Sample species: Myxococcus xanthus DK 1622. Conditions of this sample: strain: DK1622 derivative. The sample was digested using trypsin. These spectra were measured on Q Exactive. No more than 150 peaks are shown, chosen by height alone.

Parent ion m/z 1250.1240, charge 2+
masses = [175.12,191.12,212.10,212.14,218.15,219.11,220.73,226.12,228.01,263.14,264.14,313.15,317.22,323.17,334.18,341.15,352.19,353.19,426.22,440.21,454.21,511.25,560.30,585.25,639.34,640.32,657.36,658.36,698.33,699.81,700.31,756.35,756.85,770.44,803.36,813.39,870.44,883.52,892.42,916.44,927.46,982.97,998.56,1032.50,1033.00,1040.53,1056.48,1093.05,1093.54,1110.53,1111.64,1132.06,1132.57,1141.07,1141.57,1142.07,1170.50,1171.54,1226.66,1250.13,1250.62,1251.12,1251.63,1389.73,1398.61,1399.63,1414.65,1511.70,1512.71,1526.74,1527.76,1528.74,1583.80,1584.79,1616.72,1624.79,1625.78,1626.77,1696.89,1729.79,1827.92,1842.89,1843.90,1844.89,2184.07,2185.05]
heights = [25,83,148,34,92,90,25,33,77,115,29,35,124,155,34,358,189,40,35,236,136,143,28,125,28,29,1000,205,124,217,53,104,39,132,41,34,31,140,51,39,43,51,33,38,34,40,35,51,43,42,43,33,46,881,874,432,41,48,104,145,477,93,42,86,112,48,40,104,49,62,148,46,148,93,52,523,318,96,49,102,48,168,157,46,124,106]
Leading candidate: AFPPQMMLGHYDLDLLPNEVAK [0.99]
Modifications: none
Molecular formula: C114H175N27O32S2
Precursor mass error: -0.1 ppm
Explained intensity: 64%
Protein match: Uncharacterized protein (MXAN_4157, Q1D4U1)
Residues: 248-269
Taxon: Myxococcus xanthus
Ions assigned: a2 (191.12); internal PN (212.10); y2 (218.15); b2 (219.11); internal PQ (226.12); y3 (317.22); internal PPQ (323.17); internal PNE (341.15); internal PNEV (440.21); internal PPQM (454.21); internal PNEVA (511.25); y5 (560.30); internal PPQMM (585.25); y6-H2O (639.34); y6-NH3 (640.32); y6 (657.36); y6 isotope (658.36); internal PPQMML (698.33); y7 (770.44); b7 (803.36); y8 (883.52); b8 (916.44); y9 (998.56); b10 (1110.53); y10 (1111.64); y20-H2O++ (1132.06); y20-H2O++ isotope (1132.57); y20++ (1141.07); y20++ isotope (1141.57); y20++ 2nd isotope (1142.07); y11 (1226.66); y12 (1389.73); y14 (1583.80); y14 isotope (1584.79); b14 (1616.72); y15 (1696.89); b15 (1729.79); y16 (1827.92); b16 (1842.89); b16 isotope (1843.90); b16 2nd isotope (1844.89); y19 (2184.07)